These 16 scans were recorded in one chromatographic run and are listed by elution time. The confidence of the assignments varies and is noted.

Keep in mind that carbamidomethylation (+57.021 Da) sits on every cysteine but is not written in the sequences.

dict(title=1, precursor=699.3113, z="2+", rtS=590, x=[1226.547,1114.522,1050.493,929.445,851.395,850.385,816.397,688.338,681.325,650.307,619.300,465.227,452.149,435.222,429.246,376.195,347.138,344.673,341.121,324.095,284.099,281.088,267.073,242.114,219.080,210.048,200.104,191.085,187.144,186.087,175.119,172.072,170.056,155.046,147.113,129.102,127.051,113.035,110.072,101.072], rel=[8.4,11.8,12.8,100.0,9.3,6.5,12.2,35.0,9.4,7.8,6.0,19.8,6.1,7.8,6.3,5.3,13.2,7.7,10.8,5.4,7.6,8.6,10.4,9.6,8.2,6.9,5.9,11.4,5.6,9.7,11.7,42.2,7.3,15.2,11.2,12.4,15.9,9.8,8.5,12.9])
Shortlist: {"M(+15.99)AQAQAESQSGGSK with an M+2 precursor": "35%", "M(+15.99)AQAQ(+0.98)AESQSGGSK with an M+1 precursor": "30%"}
The extra dalton could be deamidation or an isotope peak.
Matched peaks for the leading candidate: {"101.072": "Imm-Q", "129.102": "y1-H2O", "147.113": "y1", "191.085": "a2", "219.080": "b2", "347.138": "b3", "435.222": "y5", "650.307": "y7", "850.385": "y9", "851.395": "y9 iso1"}

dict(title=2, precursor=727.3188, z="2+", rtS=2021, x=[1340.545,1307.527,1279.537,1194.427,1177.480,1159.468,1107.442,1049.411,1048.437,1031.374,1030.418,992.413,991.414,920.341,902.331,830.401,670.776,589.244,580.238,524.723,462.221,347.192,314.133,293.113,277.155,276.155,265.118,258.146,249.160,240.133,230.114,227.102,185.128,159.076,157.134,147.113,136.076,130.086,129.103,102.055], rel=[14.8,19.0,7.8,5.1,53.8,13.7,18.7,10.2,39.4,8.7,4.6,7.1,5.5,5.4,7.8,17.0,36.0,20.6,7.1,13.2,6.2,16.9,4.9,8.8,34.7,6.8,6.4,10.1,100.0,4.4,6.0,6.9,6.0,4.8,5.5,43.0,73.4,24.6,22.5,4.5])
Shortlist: unidentified

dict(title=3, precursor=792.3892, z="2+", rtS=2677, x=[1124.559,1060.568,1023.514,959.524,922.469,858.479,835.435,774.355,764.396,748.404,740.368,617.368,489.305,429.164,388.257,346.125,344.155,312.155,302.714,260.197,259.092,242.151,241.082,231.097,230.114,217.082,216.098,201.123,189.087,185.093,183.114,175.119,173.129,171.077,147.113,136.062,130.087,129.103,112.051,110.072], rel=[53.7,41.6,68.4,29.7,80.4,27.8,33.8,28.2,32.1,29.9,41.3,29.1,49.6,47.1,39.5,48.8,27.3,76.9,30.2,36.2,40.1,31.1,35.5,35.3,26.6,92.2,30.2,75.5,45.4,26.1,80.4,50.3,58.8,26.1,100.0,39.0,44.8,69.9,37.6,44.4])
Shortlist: {"ISEETTSAM(+15.99)QTQLK with an M+1 precursor": "99%"}
Matched intensity: 75%; Backbone bonds with an ion: 11 of 13; Order taken from the database: I1-S2
Matched peaks: {"129.103": "y1-H2O", "130.087": "y1-NH3", "147.113": "y1", "171.077": "internal TS-H2O", "173.129": "a2", "183.114": "b2-H2O", "189.087": "internal TS", "201.123": "b2", "217.082": "internal SE", "230.114": "internal QT", "231.097": "internal ET", "241.082": "internal EE-H2O", "242.151": "internal QL", "259.092": "internal EE", "260.197": "y2", "312.155": "b3-H2O", "346.125": "internal SEE", "388.257": "y3", "489.305": "y4", "617.368": "y5", "764.396": "y6", "835.435": "y7", "922.469": "y8", "959.524": "y9-CH4SO", "1023.514": "y9", "1060.568": "y10-CH4SO", "1124.559": "y10"}

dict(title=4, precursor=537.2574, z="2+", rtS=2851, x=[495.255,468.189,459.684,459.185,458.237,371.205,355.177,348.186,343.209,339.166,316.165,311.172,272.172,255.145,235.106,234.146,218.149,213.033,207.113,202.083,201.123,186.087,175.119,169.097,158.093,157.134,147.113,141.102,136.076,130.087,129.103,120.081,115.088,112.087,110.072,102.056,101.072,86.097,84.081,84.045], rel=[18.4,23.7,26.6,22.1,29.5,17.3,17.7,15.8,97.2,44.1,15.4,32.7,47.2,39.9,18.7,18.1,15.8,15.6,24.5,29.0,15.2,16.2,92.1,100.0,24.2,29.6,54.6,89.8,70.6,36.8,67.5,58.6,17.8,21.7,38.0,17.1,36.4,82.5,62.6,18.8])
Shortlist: {"SNQTFFNSK with an M+1 precursor": "75%"}
Matched peaks: {"84.045": "Imm-Q-NH3", "84.081": "Imm-K-NH3", "101.072": "Imm-Q", "120.081": "Imm-F", "129.103": "y1-H2O", "130.087": "y1-NH3", "147.113": "y1", "202.083": "b2", "234.146": "y2", "348.186": "y3", "495.255": "y4"}

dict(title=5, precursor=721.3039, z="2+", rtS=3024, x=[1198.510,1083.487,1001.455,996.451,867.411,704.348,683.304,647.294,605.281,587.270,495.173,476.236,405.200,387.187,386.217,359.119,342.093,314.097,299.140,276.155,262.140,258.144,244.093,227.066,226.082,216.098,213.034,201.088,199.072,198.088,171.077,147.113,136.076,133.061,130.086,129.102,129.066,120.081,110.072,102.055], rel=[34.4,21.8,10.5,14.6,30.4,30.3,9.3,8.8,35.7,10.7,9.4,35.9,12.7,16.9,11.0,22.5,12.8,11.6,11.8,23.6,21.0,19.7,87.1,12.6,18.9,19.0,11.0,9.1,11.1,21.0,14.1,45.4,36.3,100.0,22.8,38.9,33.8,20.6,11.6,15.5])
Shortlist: {"N(+0.98)QDSEYVEAEEK": "70%", "NQ(+0.98)DSEYVEAEEK": "25%"}
The fragments leave the site open.
Matched peaks for the leading candidate: {"102.055": "Imm-E", "129.102": "y1-H2O", "130.086": "y1-NH3", "136.076": "Imm-Y", "147.113": "y1", "201.088": "internal EA", "216.098": "a2", "226.082": "b2-H2O", "227.066": "b2-NH3", "244.093": "b2", "258.144": "y2-H2O", "276.155": "y2", "342.093": "b3-NH3", "359.119": "b3", "387.187": "y3-H2O", "405.200": "y3", "476.236": "y4", "495.173": "internal DSEY", "587.270": "y5-H2O", "605.281": "y5", "704.348": "y6", "867.411": "y7", "996.451": "y8", "1083.487": "y9", "1198.510": "y10"}

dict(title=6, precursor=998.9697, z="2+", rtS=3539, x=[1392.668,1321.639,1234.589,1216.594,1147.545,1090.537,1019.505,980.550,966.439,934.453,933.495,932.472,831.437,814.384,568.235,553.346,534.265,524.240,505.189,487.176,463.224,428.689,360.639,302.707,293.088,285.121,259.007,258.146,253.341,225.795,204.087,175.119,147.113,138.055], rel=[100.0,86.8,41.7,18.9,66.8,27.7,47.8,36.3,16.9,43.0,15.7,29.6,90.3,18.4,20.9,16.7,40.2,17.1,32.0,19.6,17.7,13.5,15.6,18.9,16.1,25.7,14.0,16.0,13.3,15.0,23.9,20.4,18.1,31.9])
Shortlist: {"DSTNSVASSGASTPSIASNSR with an M+1 precursor": "99%"}
Matched intensity: 56%; Backbone bonds with an ion: 11 of 20; Order taken from the database: D1-S5, S9-G10, P14-I16, S18-S20
Matched peaks: {"175.119": "y1", "258.146": "internal SVA", "463.224": "y4", "487.176": "b5-H2O", "505.189": "b5", "534.265": "y5", "831.437": "y8", "932.472": "y9", "1019.505": "y10", "1090.537": "y11", "1216.594": "y13-H2O", "1234.589": "y13", "1321.639": "y14", "1392.668": "y15"}

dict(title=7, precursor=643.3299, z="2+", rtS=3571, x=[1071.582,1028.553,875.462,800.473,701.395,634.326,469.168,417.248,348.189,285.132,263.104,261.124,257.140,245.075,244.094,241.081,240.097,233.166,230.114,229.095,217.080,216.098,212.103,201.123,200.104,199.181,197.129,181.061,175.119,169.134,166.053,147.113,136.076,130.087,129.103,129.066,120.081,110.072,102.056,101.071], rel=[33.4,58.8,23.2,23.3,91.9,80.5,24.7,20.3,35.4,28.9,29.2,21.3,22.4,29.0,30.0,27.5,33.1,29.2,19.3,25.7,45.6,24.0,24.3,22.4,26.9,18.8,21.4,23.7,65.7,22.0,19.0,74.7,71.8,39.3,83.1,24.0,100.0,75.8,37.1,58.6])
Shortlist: {"QEGGNVGQVLER": "90%"}
Error: +2.3 ppm; Matched intensity: 38%; Backbone bonds with an ion: 5 of 11; Order taken from the database: Q1-E2, G3-N5, G7-V9, L10-E11
Matched peaks: {"101.071": "a1", "102.056": "Imm-E", "175.119": "y1", "229.095": "internal GGN", "230.114": "a2", "240.097": "b2-H2O", "241.081": "b2-NH3", "244.094": "internal EGG", "417.248": "y3", "469.168": "b5-NH3", "634.326": "precursor-H2O++", "701.395": "y6", "800.473": "y7", "1028.553": "y10"}

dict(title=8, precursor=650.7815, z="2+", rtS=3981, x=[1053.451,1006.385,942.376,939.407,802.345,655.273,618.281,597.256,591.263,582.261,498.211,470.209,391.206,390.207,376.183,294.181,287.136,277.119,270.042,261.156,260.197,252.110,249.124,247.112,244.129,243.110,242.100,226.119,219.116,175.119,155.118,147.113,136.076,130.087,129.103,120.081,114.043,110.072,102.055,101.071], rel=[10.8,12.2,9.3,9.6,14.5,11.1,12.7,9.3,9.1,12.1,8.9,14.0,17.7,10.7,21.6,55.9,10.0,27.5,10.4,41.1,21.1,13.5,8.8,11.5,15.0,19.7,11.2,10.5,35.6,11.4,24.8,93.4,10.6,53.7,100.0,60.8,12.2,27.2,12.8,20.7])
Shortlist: {"FEQYSFCYR with an M+1 precursor": "30%"}
Matched peaks: {"101.071": "Imm-Q", "102.055": "Imm-E", "120.081": "Imm-F", "136.076": "Imm-Y", "175.119": "y1", "249.124": "a2", "277.119": "b2", "498.211": "y3", "655.273": "b5", "802.345": "b6"}

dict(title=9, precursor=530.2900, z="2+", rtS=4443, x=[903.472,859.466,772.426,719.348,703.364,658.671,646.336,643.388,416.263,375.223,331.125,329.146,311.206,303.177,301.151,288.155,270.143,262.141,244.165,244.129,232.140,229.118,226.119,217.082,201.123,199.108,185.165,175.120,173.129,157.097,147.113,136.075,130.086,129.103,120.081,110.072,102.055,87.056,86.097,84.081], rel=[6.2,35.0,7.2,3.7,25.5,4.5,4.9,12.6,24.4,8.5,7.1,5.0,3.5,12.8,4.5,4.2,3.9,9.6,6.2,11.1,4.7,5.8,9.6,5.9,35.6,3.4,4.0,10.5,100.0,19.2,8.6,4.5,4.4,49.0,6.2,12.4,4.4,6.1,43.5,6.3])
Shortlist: {"GVSIGN(+0.98)GVIDK": "90%"}
Error: +4.4 ppm; Matched intensity: 39%; Backbone bonds with an ion: 7 of 10; Order taken from the database: G1-V2, N6-V8
Matched peaks: {"84.081": "Imm-K-NH3", "86.097": "Imm-L/I", "129.103": "a2", "130.086": "y1-NH3", "147.113": "y1", "157.097": "b2", "226.119": "b3-H2O", "244.129": "b3", "262.141": "y2", "329.146": "internal GN(+0.98)GV", "375.223": "y3", "646.336": "y6", "703.364": "y7", "903.472": "y9"}

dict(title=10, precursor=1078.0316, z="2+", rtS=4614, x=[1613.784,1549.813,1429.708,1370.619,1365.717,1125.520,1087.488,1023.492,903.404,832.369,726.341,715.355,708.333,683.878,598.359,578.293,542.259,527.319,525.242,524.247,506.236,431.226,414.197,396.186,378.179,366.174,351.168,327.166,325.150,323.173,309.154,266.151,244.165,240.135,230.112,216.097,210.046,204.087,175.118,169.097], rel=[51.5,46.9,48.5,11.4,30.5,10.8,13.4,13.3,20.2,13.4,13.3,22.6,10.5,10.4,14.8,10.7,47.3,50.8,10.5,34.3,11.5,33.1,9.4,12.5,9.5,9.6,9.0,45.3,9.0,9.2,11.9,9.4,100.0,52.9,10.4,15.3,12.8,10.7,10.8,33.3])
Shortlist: {"PAASSQPSPPAQM(+15.99)YQAPSVPK": "85%"}
Error: +3.3 ppm; Matched intensity: 72%; Backbone bonds with an ion: 9 of 20; Order taken from the database: P1-A2, P7-S8, P9-Q15, P17-V19, P20-K21
Matched peaks: {"169.097": "b2", "216.097": "internal SQ", "230.112": "internal AAS", "240.135": "b3", "244.165": "y2", "266.151": "internal PPA", "309.154": "b4-H2O", "327.166": "b4", "396.186": "b5-H2O", "414.197": "b5", "524.247": "b6-H2O", "527.319": "y5", "542.259": "b6", "578.293": "internal PSPPAQ", "598.359": "y6", "708.333": "b8-H2O", "715.355": "y13++", "726.341": "b8", "903.404": "b10-NH3", "1365.717": "y13-CH4SO", "1429.708": "y13", "1613.784": "y15"}

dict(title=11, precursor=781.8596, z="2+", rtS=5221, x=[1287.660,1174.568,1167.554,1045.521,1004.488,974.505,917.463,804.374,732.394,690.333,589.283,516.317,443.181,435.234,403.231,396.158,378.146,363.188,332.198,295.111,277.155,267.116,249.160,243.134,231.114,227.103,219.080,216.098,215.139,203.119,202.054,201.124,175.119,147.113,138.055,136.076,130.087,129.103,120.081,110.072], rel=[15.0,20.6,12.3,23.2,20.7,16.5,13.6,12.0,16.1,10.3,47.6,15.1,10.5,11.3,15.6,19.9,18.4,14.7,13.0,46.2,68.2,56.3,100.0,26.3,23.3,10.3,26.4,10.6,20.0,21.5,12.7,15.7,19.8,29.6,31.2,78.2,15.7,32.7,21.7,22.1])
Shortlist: no peptide assigned

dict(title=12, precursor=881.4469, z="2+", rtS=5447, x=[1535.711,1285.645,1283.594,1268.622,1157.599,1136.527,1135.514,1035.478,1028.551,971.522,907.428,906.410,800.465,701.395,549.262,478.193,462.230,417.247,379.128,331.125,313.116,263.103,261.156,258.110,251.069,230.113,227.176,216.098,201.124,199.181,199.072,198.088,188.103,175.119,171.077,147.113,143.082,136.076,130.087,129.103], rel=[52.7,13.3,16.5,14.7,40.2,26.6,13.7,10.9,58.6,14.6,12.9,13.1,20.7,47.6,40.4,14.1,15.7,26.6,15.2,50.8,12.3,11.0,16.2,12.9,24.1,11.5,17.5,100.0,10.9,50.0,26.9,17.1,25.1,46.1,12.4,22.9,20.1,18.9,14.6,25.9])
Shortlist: {"IISM(+31.99)QEGGNVGQVLER": "90%"}
Error: +3.7 ppm; Matched intensity: 41%; Backbone bonds with an ion: 9 of 15; Order taken from the database: S3-M4, G8-N9, G11-V13, L14-E15
Matched peaks: {"175.119": "y1", "199.181": "a2", "227.176": "b2", "379.128": "internal SM(+31.99)Q", "417.247": "y3", "701.395": "y6", "800.465": "y7", "971.522": "y9", "1028.551": "y10", "1157.599": "y11", "1268.622": "y12-NH3", "1285.645": "y12", "1535.711": "y14"}

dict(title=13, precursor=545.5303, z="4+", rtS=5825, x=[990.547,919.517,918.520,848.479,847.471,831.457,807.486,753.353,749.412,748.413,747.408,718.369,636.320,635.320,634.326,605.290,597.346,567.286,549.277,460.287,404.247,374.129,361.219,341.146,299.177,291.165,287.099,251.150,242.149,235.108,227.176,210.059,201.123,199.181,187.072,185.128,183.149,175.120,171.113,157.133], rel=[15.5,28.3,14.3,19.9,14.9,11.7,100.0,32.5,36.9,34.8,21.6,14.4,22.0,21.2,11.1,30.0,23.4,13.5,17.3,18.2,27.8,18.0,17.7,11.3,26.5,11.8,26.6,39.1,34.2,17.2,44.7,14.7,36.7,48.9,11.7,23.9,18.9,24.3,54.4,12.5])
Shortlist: {"LHTNTADFSGNDVPLHVSVR": "90%"}
Error: +4.7 ppm; Matched intensity: 38%; Backbone bonds with an ion: 8 of 19; Order taken from the database: L1-H2, T3-T5, A6-D7, F8-V13, P14-L15, S18-V19
Matched peaks: {"175.120": "y1", "251.150": "b2", "287.099": "internal GND", "299.177": "y5++", "361.219": "y3", "374.129": "internal SGND", "404.247": "y7++", "460.287": "y4", "549.277": "b5-H2O", "567.286": "b5", "597.346": "y5", "753.353": "b7", "807.486": "y7"}

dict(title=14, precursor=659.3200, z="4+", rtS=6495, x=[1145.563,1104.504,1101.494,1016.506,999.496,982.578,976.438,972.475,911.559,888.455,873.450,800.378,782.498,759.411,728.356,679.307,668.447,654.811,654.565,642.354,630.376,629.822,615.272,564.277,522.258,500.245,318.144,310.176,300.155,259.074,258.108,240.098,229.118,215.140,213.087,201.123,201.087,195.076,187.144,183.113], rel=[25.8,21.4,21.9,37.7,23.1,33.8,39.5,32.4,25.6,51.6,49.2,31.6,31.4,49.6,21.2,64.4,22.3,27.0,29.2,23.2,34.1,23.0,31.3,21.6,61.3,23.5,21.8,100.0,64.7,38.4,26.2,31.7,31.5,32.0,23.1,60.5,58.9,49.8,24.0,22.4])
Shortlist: {"QM(+15.99)ETVRDLEEQLEQEEQARQK with an M+1 precursor": "90%"}
Matched intensity: 37%; Backbone bonds with an ion: 6 of 20; Order taken from the database: Q1-Q11, Q17-K21
Matched peaks: {"259.074": "b2-NH3", "500.245": "y8-NH3++", "564.277": "y9-H2O++", "615.272": "b10-H2O++", "629.822": "y10++", "630.376": "y5", "654.565": "precursor-H2O++++", "654.811": "precursor-NH3++++", "679.307": "b11-H2O++", "759.411": "y6", "800.378": "b13-H2O++", "888.455": "y7", "999.496": "y8-NH3", "1016.506": "y8", "1101.494": "b9-NH3", "1145.563": "y9"}

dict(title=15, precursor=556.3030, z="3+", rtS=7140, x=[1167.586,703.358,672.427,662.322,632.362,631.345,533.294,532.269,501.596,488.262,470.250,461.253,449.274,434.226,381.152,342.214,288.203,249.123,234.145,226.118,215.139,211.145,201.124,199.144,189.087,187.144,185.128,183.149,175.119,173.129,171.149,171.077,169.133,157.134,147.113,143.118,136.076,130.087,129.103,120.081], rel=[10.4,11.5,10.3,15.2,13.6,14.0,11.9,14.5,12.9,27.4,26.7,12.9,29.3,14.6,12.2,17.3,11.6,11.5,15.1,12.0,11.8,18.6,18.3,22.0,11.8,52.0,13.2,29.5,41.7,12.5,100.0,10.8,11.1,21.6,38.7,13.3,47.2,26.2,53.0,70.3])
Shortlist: {"LAYGIAANPYVVAESK with an M+1 precursor": "90%"}
Matched intensity: 29%; Backbone bonds with an ion: 7 of 15; Order taken from the database: L1-A2, Y3-G4, I5-Y10, A13-E14
Matched peaks: {"129.103": "y1-H2O", "130.087": "y1-NH3", "136.076": "Imm-Y", "147.113": "y1", "157.134": "a2", "185.128": "b2", "234.145": "y2", "434.226": "y4", "533.294": "y5", "631.345": "y12++", "632.362": "y6"}

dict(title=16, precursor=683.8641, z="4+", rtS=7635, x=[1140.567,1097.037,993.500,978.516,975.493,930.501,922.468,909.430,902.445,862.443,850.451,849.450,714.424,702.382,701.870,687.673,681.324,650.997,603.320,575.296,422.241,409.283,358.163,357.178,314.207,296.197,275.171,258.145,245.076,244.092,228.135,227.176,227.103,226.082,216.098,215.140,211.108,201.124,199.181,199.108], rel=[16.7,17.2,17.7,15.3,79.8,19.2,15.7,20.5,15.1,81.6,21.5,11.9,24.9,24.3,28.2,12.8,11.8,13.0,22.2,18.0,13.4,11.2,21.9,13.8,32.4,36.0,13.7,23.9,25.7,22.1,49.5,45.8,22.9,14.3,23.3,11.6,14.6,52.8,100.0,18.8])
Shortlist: {"LLSLINEPEPSHPIRADVAEEFQK": "90%"}
Error: +3.4 ppm; Matched intensity: 68%; Backbone bonds with an ion: 8 of 23; Order taken from the database: N6-E7, P8-E9, P10-H12, P13-E21, Q23-K24
Matched peaks: {"199.108": "internal EP-CO", "199.181": "a2", "201.124": "internal LS", "216.098": "internal NE-CO", "226.082": "internal NE-H2O", "227.103": "internal EP", "227.176": "b2", "228.135": "internal IN", "244.092": "internal NE", "258.145": "y2-NH3", "275.171": "y2", "296.197": "b3-H2O", "314.207": "b3", "357.178": "internal INE", "409.283": "b4-H2O", "422.241": "y3", "575.296": "y15+++", "701.870": "y12++", "862.443": "y15++", "975.493": "y17++", "1097.037": "y19++"}

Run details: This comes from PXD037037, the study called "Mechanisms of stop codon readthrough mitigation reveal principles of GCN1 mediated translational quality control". Species in the dataset: Caenorhabditis elegans and Homo sapiens. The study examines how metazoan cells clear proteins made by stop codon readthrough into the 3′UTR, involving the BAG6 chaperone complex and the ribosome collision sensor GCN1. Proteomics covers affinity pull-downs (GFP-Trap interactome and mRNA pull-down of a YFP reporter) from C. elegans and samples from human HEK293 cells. Proteolytic enzyme: trypsin. For these measurements the instrument was Q Exactive HF and fragmentation was done by HCD.